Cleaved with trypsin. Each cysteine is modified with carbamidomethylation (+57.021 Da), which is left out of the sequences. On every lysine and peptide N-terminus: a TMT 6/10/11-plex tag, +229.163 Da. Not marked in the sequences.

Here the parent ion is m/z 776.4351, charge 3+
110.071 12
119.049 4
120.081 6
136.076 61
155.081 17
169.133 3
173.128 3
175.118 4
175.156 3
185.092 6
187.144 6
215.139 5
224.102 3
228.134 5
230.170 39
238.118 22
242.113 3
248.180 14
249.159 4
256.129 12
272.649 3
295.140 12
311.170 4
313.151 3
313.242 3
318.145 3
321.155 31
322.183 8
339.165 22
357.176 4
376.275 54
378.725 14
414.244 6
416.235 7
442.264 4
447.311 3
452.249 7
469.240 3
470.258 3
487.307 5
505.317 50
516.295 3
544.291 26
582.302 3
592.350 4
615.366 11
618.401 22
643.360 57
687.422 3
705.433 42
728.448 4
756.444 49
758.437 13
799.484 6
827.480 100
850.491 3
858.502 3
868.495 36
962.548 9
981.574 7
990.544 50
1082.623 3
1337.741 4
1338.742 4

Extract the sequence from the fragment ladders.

With m/z 776.4351 and charge 3+, the precursor has a neutral mass of 2326.283 Da.

y series from the C-terminal end, starting value H2O + H+ (19.018):
y1 376.275: +357.257 = K(+229.16)
y2 505.317: +129.042 = E
y3 618.401: +113.084 = L/I
y4 705.433: +87.032 = S
y5 868.495: +163.062 = Y
y6 981.574: +113.079 = L/I
y7 1082.623: +101.049 = T
y? 1337.741: +255.118 = unidentified residues
Last y ion to whole peptide (MH+): 989.55 = unidentified residues

b series, read from the N-terminus, beginning at a proton (1.007):
b? 416.235: +415.228 = maybe W, or A + D, or E + G, after taking off the terminal +229.16; order not shown
b? 544.291: +128.056 = Q
b? 643.360: +99.069 = V
b? 756.444: +113.084 = L/I
b? 827.480: +71.036 = A
b? 990.544: +163.064 = Y

From these steps alone: [415.228 Da]QVLAY[255.118 Da]TLYSLEK. L is written for L/I.

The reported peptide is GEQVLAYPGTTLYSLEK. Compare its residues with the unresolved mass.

415.228 Da is [TMT6plex]-GE, whose residues add up to 415.227.
255.118 Da is PGT, whose residues add up to 255.122.
The peptide's calculated mass is 2326.283 Da.

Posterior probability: 0.99
Fragment annotation: immonium Y (136.076), int. PG (155.081), int. TL-CO (187.144), int. TL (215.139), int. QV (228.134), whole tag (230.170), int. PGT-H2O (238.118), int. PGT (256.129), int. YPG (318.145), int. EQV-H2O (339.165), int. EQV (357.176), y1 (376.275), b2 (416.235), int. EQVL (470.258), y2-H2O (487.307), y2 (505.317), a3 (516.295), b3 (544.291), a4 (615.366), y3 (618.401), b4 (643.360), y4-H2O (687.422), y4 (705.433), a5 (728.448), b5 (756.444), a6 (799.484), b6 (827.480), y5-H2O (850.491), y5 (868.495), a7 (962.548), y6 (981.574), b7 (990.544), y7 (1082.623), y10 (1337.741), y10 isotope (1338.742)